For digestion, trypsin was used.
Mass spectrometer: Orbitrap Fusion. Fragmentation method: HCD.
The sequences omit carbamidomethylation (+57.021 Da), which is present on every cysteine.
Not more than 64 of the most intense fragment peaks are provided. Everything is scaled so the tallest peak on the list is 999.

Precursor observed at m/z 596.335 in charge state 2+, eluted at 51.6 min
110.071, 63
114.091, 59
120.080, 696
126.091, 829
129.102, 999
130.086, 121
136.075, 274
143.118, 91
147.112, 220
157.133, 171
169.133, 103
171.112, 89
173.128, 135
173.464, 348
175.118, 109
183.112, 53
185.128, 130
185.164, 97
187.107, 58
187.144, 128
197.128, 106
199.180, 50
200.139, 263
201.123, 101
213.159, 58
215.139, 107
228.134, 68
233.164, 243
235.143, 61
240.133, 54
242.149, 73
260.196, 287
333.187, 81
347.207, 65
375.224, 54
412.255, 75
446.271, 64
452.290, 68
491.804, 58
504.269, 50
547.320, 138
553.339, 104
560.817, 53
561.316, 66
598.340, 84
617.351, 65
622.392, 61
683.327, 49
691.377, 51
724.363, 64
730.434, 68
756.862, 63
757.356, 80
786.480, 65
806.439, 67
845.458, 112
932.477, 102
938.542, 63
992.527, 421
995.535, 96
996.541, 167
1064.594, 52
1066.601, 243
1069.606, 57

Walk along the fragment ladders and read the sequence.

The precursor has m/z 596.335 and charge 2+, which gives a neutral mass of 1190.655 Da.

From a start of water plus a proton (19.018), the y ions read from the C-terminal end:
y1 147.112: +128.094 = K
y2 260.196: +113.084 = L/I
y3 375.224: +115.028 = D
y4 504.269: +129.045 = E
y5 617.351: +113.082 = L/I
y6 730.434: +113.083 = L/I
y7 845.458: +115.024 = D
y8 992.527: +147.069 = F
Last y -> MH+ (whole peptide): 199.14 = a gap (could be A + K, in either order)

b-ion series, N-terminus onward, starting at 1.007 (a proton):
b2 200.139: +199.132 = a gap (could be A + K, in either order)
b3 347.207: +147.068 = F
b? 932.477: +585.270 = an open gap
Gap between the last b ion and the whole peptide (MH+, less water): 241.18 = a gap (could be K + L/I, in either order)

That gives {199.132}FDLLEDLK; these steps do not settle the rest. Mass does not tell L from I, so L stands for either.

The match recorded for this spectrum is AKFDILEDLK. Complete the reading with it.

AK accounts for the 199.132 gap (calc. 199.132).
Whole peptide: calculated 1190.655 Da, measured 1190.655.

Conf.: firm, 99%
Fragment matches:
* 129.102 = y(1)-18
* 120.080 = F immonium
* 992.527 = y(8)
* 260.196 = y(2)
* 200.139 = b(2)
* 147.112 = y(1)
* 130.086 = y(1)-17
* 845.458 = y(7)
* 932.477 = b(8)
* 730.434 = y(6)
* 561.316 = y(9)^2+ isotope
* 617.351 = y(5)
* 347.207 = b(3)
* 375.224 = y(3)
* 183.112 = b(2)-17
* 560.817 = y(9)^2+
* 504.269 = y(4)